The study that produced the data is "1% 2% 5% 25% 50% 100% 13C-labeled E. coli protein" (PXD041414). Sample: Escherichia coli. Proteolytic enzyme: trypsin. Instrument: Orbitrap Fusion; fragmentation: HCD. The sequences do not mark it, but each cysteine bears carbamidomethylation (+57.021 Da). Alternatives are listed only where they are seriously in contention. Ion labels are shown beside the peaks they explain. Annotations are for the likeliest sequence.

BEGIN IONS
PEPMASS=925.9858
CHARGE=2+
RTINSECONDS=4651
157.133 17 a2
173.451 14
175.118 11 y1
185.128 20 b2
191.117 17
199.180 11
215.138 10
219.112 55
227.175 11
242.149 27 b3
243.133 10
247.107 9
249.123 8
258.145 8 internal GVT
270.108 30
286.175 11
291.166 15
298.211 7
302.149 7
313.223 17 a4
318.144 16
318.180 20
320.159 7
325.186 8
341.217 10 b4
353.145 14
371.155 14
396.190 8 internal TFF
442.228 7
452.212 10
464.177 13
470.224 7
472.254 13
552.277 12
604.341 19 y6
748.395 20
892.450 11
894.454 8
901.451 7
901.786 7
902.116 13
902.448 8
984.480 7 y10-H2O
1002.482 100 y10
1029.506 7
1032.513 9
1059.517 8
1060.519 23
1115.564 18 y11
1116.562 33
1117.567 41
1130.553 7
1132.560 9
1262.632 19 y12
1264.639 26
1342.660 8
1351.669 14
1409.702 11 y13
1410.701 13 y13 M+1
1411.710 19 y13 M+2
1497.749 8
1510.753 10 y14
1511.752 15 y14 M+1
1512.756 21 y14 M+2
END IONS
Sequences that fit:
1. ALGVTFFLPEGDAISASR | firm, 99%
Cleavages seen: 9 of 17 | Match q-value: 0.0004 | From protein: ATP-dependent zinc metalloprotease FtsH (ftsH, Q8X9L0) | Location: 442-459 | Organism: Escherichia coli | Precursor neutral mass: 1849.957 Da